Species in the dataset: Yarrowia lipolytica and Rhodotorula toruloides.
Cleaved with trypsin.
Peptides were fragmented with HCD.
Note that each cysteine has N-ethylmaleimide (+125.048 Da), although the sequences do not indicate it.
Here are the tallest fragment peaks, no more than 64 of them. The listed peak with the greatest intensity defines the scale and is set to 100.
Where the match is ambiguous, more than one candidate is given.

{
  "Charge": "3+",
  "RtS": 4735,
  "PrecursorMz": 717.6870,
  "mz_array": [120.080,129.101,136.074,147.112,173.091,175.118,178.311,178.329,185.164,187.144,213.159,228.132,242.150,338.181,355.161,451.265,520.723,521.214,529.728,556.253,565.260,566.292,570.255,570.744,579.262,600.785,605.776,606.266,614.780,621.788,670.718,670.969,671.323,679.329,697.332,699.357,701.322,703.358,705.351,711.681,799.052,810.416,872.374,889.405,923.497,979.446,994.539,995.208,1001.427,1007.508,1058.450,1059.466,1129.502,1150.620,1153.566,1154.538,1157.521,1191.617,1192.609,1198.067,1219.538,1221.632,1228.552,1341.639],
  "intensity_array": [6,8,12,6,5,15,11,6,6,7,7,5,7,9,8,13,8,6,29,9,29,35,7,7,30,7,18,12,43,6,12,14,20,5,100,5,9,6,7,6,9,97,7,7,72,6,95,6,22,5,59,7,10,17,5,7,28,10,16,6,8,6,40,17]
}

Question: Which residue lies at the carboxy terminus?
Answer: Arginine, i.e. R.

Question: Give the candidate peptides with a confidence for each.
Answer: SDNRVENGEGVALLMDIYR, 0.99

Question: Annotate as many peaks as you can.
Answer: 697.332 is y5, 810.416 is y6, 994.539 is y8, 923.497 is y7, 1058.450 is b10, 614.780 is b12++, 1228.552 is b12, 566.292 is y4, 579.262 is b11++, 529.728 is b10++, 1157.521 is b11, 1001.427 is b9, 671.323 is b13++, 605.776 is b12-H2O++, 1150.620 is y10, 1341.639 is b13, 175.118 is y1, 451.265 is y3, 136.074 is Imm-Y, 606.266 is b12-NH3++, 338.181 is y2, 701.322 is b6, 520.723 is b10-H2O++, 570.744 is b11-NH3++, 570.255 is b11-H2O++, 711.681 is precursor-H2O+++, 521.214 is b10-NH3++, 228.132 is internal GVA

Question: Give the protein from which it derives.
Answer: Mitochondrial fission 1 protein (AAT19DRAFT_12590, A0A2T0AGP8, Rhodotorula toruloides), residues 79 to 97; the same sequence is also encoded elsewhere (other genes: 2).